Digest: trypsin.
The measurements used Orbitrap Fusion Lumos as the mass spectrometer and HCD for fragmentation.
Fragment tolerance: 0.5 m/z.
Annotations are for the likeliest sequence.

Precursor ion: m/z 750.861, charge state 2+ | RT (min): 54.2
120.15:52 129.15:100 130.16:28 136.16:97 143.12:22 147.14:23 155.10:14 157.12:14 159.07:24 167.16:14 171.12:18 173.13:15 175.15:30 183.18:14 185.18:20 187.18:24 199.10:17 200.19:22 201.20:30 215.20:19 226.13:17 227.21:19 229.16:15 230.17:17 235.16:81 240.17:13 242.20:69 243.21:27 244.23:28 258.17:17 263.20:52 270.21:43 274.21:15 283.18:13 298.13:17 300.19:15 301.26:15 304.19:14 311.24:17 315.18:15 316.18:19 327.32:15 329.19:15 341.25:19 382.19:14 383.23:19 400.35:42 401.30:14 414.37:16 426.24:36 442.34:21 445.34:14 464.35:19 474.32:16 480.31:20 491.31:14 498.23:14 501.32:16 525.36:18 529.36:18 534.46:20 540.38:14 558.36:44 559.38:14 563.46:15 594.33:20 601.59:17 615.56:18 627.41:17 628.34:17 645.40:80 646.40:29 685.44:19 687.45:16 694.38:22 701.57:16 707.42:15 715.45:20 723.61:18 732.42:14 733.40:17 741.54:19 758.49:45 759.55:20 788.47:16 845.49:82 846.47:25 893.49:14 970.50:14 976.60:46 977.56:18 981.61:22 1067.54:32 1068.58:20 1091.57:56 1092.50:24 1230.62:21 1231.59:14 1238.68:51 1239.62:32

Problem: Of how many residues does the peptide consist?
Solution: 14 amino acid residues.

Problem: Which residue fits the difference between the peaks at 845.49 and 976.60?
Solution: Gap: 131.11 | Match: methionine (M) | Residue mass: 131.04

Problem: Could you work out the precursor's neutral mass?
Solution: 1499.707 Da = 2 × (m/z − 1.00728).

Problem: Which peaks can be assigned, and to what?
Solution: 120.15 -> imm(F), 136.16 -> imm(Y), 175.15 -> y1+, 215.20 -> y2-NH3+, 235.16 -> a2+, 263.20 -> b2+, 382.19 -> a3+ or y4-H2O+, 383.23 -> y4-NH3+, 400.35 -> y4+, 401.30 -> y4+ isotope, 501.32 -> y5+, 525.36 -> b4+, 540.38 -> y6-H2O+, 558.36 -> y6+, 559.38 -> y6+ isotope, 627.41 -> y7-H2O+, 645.40 -> y7+, 646.40 -> y7+ isotope, 701.57 -> y13++, 715.45 -> a6+, 758.49 -> y8+, 759.55 -> y8+ isotope, 845.49 -> y9+, 846.47 -> y9+ isotope, 976.60 -> y10+, 977.56 -> y10+ isotope, 1091.57 -> y11+, 1092.50 -> y11+ isotope, 1238.68 -> y12+, 1239.62 -> y12+ isotope

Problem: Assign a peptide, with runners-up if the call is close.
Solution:
- VYFDMSLSGTPAGR: very strong, 99%

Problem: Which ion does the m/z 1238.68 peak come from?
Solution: The m/z 1238.68 peak is y12+, meaning the last 12 residues (FDMSLSGTPAGR), charge 1+.